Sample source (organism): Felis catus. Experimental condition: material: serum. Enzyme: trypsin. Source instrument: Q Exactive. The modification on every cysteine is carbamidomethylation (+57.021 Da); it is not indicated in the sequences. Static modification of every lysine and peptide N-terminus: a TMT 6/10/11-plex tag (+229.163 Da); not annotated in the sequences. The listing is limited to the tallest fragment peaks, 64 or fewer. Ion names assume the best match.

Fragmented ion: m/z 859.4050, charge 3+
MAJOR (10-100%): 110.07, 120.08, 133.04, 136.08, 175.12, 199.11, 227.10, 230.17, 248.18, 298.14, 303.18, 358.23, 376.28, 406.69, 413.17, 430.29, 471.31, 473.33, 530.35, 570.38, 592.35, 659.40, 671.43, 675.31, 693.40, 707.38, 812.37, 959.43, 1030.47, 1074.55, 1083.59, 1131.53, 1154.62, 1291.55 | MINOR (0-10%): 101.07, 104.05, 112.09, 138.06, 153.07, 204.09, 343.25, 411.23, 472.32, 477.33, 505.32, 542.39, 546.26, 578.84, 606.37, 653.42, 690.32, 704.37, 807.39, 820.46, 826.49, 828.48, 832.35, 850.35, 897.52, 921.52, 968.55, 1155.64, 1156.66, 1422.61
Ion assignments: [(175.12, "y1+ +R"), (303.18, "y2+ +Q"), (546.26, "y4+ +NE"), (675.31, "y5+ +E"), (812.37, "y6+ +H"), (406.69, "y6++"), (959.43, "y7+ +F"), (1030.47, "y8+ +A"), (1131.53, "y9+ +T"), (1291.55, "y10+ +C"), (1422.61, "y11+ +M"), (358.23, "b1+ +Q"), (471.31, "b2+ +L"), (570.38, "b3+ +V"), (671.43, "b4+ +T"), (897.52, "b6+ +PE"), (968.55, "b7+ +A"), (1083.59, "b8+ +D"), (1154.62, "b9+ +A"), (653.42, "b4-H2O+"), (542.39, "a3+"), (199.11, "int. TP"), (227.10, "int. PE"), (298.14, "int. PEA"), (413.17, "int. PEAD"), (101.07, "immonium Q"), (104.05, "immonium M"), (110.07, "immonium H"), (112.09, "immonium R-NH3"), (120.08, "immonium F"), (133.04, "immonium C(cam)"), (230.17, "whole tag")]
Plausible peptides:
* QLVTPEADAMCTAFHENEQR - very strong
Theoretical neutral mass: 2575.1998 Da
Precursor error: -2.6 ppm
Intensity explained: 64%
Cleavages seen: 17 of 19
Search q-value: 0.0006
Taxon: Felis catus
Specificity: one end was not made by the enzyme
Residues whose order the peaks leave open: P5-E6, N17-E18